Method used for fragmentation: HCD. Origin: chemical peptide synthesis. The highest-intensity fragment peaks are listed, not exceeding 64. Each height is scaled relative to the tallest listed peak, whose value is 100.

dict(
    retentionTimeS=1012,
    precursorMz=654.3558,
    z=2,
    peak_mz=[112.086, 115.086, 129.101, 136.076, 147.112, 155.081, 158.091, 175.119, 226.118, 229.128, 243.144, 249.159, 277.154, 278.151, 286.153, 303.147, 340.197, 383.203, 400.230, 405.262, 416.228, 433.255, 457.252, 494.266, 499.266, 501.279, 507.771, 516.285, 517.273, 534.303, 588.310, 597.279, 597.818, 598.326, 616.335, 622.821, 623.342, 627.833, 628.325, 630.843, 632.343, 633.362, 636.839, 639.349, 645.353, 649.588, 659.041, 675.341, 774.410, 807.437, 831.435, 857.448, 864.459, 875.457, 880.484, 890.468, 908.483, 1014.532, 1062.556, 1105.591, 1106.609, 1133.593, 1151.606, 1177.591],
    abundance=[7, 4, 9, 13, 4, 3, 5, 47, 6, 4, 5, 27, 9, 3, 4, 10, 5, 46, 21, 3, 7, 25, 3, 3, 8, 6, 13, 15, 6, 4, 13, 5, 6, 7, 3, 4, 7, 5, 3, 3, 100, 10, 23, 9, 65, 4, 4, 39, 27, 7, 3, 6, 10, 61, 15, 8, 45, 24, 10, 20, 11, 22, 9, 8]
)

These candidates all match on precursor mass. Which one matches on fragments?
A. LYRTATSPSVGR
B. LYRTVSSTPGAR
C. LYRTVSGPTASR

Chosen: B (LYRTVSSTPGAR). How many b and y ions does each candidate match? 10 for A, 16 for B and 12 for C.

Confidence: 99%
Annotation:
imm R-NH3	112.086
imm Y	136.076
PG internal	155.081
y1-NH3	158.091
y1	175.119
PGA internal	226.118
y2-NH3	229.128
a2	249.159
b2	277.154
y3-NH3	286.153
y4-NH3	383.203
y4	400.230
a3	405.262
b3-NH3	416.228
b3	433.255
b9-H2O++	494.266
y5	501.279
y10-NH3++	507.771
y10++	516.285
b4-NH3	517.273
b4	534.303
y6	588.310
y11++	597.818
prec-H2O++	645.353
y7	675.341
y8	774.410
b7	807.437
y9-H2O	857.448
y9	875.457
a8	880.484
b8-H2O	890.468
b8	908.483
y10-NH3	1014.532
b10	1062.556
b11	1133.593
y11-NH3	1177.591